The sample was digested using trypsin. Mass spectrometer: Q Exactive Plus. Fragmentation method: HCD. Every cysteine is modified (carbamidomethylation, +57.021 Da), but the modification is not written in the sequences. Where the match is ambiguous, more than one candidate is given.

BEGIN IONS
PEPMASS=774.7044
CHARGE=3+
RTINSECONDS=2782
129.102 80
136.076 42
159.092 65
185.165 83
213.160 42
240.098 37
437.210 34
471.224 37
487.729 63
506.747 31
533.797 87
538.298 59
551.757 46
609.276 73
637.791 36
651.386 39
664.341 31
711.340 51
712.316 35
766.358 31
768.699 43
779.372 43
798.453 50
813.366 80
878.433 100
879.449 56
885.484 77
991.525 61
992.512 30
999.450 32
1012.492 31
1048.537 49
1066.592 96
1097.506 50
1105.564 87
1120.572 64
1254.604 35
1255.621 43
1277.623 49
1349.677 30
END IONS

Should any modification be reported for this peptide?
Yes (deamidation on N12).

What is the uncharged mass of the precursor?
The value is 2321.091 Da, the product of (m/z − 1.00728) and 3.

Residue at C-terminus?
It is arginine (R).

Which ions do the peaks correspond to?
- y4, 538.298
- y5 +L, 651.386
- y6 +F, 798.453
- y7 +S, 885.484
- y8 +Y, 1048.537
- y9 +G, 1105.564
- y11 +GN[Deamidated], 1277.623
- y20(2+), 1097.506
- b8(2+), 437.210
- b9(2+) +T, 487.729
- b11(2+) +AG, 551.757
- b12(2+) +N[Deamidated], 609.276
- b13(2+) +G, 637.791
- prec-H2O(3+), 768.699
- imm(Y), 136.076

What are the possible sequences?
KGYGICHGTAGN[Deamidated]GYSFLSLYR
Posterior probability: 0.98

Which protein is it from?
LanC-like protein 2 (LANCL2, Q9NS86), residues 362 to 382.

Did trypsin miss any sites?
1 left uncut: after K1.